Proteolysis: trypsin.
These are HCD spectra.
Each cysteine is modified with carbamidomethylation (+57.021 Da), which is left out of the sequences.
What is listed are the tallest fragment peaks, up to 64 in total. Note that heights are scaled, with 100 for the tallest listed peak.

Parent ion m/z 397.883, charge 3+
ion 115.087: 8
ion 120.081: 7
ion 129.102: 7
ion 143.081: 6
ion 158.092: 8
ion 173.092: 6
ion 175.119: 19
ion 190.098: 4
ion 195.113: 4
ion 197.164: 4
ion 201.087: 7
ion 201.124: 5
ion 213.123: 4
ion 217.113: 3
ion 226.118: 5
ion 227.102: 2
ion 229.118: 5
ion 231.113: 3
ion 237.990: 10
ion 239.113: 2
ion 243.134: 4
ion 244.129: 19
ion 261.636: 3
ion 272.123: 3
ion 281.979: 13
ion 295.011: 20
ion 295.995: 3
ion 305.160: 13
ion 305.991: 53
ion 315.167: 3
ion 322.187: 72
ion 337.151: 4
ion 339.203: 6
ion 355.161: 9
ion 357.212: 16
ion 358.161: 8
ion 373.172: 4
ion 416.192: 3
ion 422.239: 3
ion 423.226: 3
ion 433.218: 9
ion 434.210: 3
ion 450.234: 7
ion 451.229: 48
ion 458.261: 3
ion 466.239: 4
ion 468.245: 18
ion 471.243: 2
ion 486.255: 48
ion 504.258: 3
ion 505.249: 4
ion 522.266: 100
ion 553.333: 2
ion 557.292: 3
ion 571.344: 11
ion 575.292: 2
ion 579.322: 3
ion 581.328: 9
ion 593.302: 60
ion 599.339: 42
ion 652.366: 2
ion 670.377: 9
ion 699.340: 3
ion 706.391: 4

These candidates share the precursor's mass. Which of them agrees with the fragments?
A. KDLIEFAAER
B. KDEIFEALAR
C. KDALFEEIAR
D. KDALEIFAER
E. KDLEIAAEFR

Option E. How many b and y ions does each candidate match? 5 for A, 5 for B, 3 for C, 7 for D and 13 for E.

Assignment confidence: confident
What each peak is: internal AA-CO at 115.087, immonium F at 120.081, internal AA at 143.081, y1-NH3+ at 158.092, internal AE-CO at 173.092, y1+ at 175.119, internal AE at 201.087, internal DL-CO at 201.124, y3-H2O++ at 217.113, y3++ at 226.118, b2-NH3+ at 227.102, internal DL at 229.118, internal LE at 243.134, b2+ at 244.129, y4++ at 261.636, internal AAE at 272.123, y2-NH3+ at 305.160, y2+ at 322.187, b3-H2O+ at 339.203, b3+ at 357.212, internal DLE at 358.161, y3-H2O+ at 433.218, y3+ at 451.229, a4+ at 458.261, b4-H2O+ at 468.245, internal DLEI at 471.243, b4+ at 486.255, y4-H2O+ at 504.258, y4+ at 522.266, a5+ at 571.344, y5-H2O+ at 575.292, b5-H2O+ at 581.328, y5+ at 593.302, b5+ at 599.339, b6-H2O+ at 652.366, b6+ at 670.377, y6+ at 706.391